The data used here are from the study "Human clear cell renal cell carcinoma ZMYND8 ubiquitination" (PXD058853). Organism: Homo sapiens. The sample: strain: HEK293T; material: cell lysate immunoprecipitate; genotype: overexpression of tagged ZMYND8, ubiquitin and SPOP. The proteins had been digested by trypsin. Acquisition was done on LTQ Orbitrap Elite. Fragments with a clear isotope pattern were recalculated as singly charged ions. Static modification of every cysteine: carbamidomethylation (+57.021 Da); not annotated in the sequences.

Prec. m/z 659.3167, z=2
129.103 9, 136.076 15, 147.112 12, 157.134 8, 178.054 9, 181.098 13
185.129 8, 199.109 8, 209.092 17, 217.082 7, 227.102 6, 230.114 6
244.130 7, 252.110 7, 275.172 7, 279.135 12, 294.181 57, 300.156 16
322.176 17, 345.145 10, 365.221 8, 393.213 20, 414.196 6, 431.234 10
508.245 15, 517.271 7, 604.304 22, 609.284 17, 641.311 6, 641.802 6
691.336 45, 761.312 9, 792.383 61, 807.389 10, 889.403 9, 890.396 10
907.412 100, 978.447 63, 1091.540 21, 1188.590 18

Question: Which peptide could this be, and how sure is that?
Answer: EPLADTSSNQQK [high, 99%]

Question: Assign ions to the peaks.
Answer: y1 = 147.112 | y2 = 275.172 | y4 = 517.271 | y5 = 604.304 | y6 = 691.336 | y7 = 792.383 | y8 = 907.412 | y9 = 978.447 | y10 = 1091.540 | y11 = 1188.590 | b2 = 227.102 | y1-H2O = 129.103 | y8-H2O = 889.403 | b2-H2O = 209.092 | b3-H2O = 322.176 | b4-H2O = 393.213 | b6-H2O = 609.284 | a2 = 199.109 | internal LA-CO = 157.134 | internal LA = 185.129 | internal DT = 217.082 | internal LAD = 300.156

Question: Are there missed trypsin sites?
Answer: Missed sites: 0.

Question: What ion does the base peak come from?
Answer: That peak, m/z 907.412, is y8: the last 8 residues (DTSSNQQK), charge 1+.

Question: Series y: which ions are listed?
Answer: y1, y2, y4, y5, y6, y7, y8, y9, y10 and y11.

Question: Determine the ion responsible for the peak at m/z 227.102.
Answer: m/z: 227.102 | Ion: b2 | Description: the first 2 residues (EP), charge 1+